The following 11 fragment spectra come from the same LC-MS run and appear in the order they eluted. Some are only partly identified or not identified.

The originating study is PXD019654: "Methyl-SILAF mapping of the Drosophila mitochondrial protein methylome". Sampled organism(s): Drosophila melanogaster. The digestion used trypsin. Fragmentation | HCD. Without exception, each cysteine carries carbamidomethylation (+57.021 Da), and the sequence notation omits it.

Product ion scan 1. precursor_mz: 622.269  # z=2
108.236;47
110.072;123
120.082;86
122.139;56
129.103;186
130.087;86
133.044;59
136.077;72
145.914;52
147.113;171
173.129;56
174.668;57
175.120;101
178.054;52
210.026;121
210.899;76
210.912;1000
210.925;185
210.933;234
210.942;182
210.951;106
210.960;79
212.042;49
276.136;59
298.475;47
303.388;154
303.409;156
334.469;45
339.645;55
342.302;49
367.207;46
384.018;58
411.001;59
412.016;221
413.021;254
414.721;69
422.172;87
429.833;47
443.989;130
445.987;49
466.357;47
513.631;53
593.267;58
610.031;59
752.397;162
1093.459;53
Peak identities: -
Sequence: no peptide assigned

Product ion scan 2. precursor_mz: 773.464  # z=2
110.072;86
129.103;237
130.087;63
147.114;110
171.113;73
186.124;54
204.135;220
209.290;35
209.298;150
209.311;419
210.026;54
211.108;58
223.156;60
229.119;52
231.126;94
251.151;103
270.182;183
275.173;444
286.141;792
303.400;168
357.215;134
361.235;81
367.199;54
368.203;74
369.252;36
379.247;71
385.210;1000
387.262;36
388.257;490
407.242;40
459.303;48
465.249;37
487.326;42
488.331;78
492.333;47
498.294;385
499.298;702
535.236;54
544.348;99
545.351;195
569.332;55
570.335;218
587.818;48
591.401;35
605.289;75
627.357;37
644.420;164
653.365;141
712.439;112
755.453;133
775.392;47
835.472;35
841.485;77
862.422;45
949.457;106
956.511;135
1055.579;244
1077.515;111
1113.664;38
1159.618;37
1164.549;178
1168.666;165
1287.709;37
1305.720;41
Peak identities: -
Sequence: no reliable match
Several fragments fit a peptide of similar m/z: LKHLVDEPQNLIK (2+), giving 147.114 y1, 379.247 b3, 487.326 y4, 492.333 b4, 591.401 b5, 712.439 y6, 835.472 b7, 956.511 y8, 1055.579 y9, 1287.709 b11, 1305.720 y11

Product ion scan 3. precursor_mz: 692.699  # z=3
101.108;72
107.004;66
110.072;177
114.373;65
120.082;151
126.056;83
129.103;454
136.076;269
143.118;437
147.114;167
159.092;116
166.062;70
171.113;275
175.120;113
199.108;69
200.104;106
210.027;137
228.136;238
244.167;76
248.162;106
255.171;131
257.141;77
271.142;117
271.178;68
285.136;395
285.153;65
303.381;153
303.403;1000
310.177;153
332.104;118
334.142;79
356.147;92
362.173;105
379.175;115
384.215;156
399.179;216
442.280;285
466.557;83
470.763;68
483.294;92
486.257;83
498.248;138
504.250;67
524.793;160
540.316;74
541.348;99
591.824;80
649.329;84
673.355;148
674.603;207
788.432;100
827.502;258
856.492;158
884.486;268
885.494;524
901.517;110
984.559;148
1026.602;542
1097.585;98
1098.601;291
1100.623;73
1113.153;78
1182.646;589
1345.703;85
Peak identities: 101.108 imm. K, 120.082 imm. F, 129.103 y1-H2O, 136.076 imm. Y, 143.118 a2, 147.114 y1, 171.113 b2, 200.104 internal AGA, 228.136 b3, 248.162 y2, 271.142 internal AGAA, 334.142 internal AFD, 356.147 internal PEE, 362.173 internal FDV, 483.294 internal PKSAV, 591.824 y11 2+, 673.355 y12 2+, 827.502 y8, 1182.646 y11, 1345.703 y12
Sequence: VAGAAFDVYPEEPPKSAVTK
Estimated confidence: high
Explained intensity: 35%

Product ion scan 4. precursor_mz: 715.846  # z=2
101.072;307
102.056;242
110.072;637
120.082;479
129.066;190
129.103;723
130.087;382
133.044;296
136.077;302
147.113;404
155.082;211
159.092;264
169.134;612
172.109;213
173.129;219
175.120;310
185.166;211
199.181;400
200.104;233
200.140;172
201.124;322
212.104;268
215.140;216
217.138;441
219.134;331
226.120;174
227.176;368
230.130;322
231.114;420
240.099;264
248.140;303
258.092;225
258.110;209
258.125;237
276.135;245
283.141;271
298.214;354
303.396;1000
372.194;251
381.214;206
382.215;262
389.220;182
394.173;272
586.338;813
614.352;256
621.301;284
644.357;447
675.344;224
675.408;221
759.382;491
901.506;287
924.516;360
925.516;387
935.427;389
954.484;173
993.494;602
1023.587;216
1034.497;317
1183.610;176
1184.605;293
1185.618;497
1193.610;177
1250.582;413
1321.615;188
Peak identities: -
Sequence: no peptide assigned

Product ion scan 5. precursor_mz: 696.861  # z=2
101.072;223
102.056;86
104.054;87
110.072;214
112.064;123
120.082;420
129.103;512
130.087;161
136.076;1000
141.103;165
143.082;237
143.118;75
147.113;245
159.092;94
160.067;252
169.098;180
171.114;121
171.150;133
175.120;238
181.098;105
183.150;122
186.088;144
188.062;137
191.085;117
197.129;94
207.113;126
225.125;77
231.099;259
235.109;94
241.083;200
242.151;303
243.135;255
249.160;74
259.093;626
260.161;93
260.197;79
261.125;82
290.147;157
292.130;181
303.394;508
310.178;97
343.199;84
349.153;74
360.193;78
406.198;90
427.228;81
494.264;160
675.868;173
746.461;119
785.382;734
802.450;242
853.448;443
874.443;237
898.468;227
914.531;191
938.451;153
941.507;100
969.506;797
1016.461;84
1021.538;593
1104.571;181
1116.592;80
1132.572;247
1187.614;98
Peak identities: 102.056 a1, 120.082 imm. F, 129.103 y1-H2O, 130.087 y1-NH3, 136.076 imm. Y, 147.113 y1, 231.099 a2, 241.083 b2-H2O, 259.093 b2, 360.193 internal PYV, 427.228 y7 2+, 494.264 y4, 853.448 y7, 1021.538 y9
Sequence: EEIPAPYVFAEK
Estimated confidence: moderate

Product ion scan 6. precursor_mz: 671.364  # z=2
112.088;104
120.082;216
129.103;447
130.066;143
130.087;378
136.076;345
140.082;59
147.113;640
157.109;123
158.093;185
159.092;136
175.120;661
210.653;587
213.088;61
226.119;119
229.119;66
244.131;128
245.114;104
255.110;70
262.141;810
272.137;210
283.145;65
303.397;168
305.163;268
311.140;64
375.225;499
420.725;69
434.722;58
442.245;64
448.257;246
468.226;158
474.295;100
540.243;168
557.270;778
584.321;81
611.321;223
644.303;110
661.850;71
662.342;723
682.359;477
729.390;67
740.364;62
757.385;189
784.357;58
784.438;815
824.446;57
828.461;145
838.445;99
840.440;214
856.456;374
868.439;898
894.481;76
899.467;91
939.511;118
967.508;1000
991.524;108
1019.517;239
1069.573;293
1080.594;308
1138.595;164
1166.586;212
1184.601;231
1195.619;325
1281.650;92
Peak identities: -
Sequence: no peptide assigned

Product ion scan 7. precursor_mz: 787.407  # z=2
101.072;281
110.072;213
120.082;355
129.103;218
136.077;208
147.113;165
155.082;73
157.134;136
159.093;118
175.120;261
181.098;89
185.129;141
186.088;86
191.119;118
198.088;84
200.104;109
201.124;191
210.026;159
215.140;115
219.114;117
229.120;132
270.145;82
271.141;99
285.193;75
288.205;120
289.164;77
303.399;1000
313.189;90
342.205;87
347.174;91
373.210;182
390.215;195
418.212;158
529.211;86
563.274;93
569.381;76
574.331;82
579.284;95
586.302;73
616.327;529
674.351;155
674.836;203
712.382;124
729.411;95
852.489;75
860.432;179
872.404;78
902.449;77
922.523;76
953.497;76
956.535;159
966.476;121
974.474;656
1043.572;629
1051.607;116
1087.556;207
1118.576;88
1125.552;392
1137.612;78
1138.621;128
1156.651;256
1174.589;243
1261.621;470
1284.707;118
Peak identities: -
Sequence: not identified

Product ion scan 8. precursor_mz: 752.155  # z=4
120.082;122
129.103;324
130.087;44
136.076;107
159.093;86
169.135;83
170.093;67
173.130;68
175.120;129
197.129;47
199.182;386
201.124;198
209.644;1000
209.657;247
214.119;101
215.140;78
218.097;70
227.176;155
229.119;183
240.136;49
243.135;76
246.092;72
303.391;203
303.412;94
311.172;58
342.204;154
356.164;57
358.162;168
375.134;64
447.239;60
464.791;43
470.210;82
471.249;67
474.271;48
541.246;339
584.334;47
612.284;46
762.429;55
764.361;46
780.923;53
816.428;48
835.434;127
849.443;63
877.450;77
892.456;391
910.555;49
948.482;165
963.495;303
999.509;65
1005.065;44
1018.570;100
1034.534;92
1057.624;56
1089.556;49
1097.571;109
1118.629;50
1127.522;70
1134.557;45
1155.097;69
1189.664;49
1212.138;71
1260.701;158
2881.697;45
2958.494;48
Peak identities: -
Sequence: not identified

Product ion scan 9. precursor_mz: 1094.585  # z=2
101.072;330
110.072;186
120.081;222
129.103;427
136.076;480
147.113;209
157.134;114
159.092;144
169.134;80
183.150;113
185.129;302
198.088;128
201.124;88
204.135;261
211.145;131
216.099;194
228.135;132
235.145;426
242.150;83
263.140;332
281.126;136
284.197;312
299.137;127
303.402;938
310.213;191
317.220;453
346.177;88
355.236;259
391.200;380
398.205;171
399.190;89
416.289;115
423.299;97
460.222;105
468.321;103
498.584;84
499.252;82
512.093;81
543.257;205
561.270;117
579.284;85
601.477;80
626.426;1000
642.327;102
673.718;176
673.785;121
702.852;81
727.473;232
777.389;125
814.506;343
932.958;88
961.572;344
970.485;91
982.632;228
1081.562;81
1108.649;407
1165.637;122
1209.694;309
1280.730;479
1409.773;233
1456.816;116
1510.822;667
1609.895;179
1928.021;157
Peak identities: -
Sequence: no reliable match

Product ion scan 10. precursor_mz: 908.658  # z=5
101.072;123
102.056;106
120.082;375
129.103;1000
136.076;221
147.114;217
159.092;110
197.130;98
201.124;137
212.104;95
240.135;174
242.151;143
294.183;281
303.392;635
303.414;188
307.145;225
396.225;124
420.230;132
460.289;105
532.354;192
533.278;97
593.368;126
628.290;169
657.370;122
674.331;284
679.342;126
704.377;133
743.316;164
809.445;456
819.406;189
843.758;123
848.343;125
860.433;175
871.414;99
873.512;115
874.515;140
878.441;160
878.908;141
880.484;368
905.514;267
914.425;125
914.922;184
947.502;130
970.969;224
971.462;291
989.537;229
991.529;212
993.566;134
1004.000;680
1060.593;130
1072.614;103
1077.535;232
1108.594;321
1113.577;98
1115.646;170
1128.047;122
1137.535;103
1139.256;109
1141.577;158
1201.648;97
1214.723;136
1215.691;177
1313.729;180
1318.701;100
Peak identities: -
Sequence: none found
Several fragments fit a peptide of similar m/z: AASIALSKYPIVNSSLDLASESLVFK (3+), giving 147.114 y1, 294.183 y2, 593.368 y5, 809.445 y7, 880.484 y8, 905.514 b9, 993.566 y9, 1108.594 y10, 1115.646 b11

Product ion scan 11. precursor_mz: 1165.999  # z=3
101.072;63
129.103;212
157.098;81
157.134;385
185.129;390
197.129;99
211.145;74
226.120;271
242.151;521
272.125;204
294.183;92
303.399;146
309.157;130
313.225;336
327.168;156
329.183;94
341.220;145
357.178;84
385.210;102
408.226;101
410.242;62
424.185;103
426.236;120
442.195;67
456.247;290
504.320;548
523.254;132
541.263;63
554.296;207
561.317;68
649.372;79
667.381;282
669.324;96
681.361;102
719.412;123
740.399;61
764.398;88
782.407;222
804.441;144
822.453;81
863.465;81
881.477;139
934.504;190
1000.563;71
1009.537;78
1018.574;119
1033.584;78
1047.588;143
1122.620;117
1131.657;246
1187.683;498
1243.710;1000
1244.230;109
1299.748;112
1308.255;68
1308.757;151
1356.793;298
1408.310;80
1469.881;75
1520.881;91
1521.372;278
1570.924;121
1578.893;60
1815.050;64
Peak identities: -
Sequence: no reliable match